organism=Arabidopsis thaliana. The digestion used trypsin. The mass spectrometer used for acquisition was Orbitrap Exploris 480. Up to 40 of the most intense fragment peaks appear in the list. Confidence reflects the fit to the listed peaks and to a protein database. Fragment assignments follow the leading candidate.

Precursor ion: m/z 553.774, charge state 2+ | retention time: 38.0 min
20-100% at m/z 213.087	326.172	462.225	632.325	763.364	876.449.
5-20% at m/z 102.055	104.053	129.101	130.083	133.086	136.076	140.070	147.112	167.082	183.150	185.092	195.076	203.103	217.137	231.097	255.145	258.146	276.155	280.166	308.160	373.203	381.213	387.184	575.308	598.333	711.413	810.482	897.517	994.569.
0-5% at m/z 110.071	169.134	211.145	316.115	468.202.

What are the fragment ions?
y1 +K = 147.112, y2 +E = 276.155, y4 +GE = 462.225, y5 +L = 575.308, y6 +G = 632.325, y7 +M = 763.364, y8 +L = 876.449, b2 +ET = 231.097, y1-H2O = 129.101, y2-H2O = 258.146, y3-H2O = 387.184, b2-H2O = 213.087, b3-H2O = 326.172, a1 = 102.055, a2 = 203.103, int GEE = 316.115, M immonium = 104.053

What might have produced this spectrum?
ETLMGLGEEK, probability 99%

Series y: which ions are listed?
y1, y2, y4, y5, y6, y7 and y8.

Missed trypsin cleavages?
None were missed.